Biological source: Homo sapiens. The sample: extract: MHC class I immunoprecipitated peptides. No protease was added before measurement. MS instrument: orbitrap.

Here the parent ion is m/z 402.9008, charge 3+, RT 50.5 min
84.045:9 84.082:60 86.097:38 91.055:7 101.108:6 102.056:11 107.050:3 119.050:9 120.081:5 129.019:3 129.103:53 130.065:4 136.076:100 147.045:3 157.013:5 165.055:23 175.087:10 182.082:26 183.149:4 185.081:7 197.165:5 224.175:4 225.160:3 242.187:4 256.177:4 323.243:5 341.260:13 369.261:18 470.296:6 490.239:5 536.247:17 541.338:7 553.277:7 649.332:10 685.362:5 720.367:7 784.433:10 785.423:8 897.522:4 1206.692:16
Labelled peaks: 182.082 (y1), 553.277 (y4), 242.187 (b2), 341.260 (b3), 470.296 (b4), 541.338 (b5), 536.247 (y4-17), 649.332 (y5-17), 720.367 (y6-17), 224.175 (b2-18), 225.160 (b2-17), 323.243 (b3-18), 101.108 (a1), 1206.692 (precursor), 84.045 (E-18 immonium), 84.082 (K-17 immonium), 86.097 (L/I immonium), 102.056 (E immonium), 136.076 (Y immonium)
ID: KLVEAIRTNY, 99%
Chemical formula: C54H91N15O16; Calculated mass: 1205.6768 Da; Error: +3.1 ppm; Intensity explained: 64%; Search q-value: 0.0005; Source protein: Large ribosomal subunit protein eL8 (RPL7A, P62424); Protein positions: 217-226; Taxon: Homo sapiens; Measured neutral mass: 1205.681 Da; Order taken from the database: K1-L2, R7-N9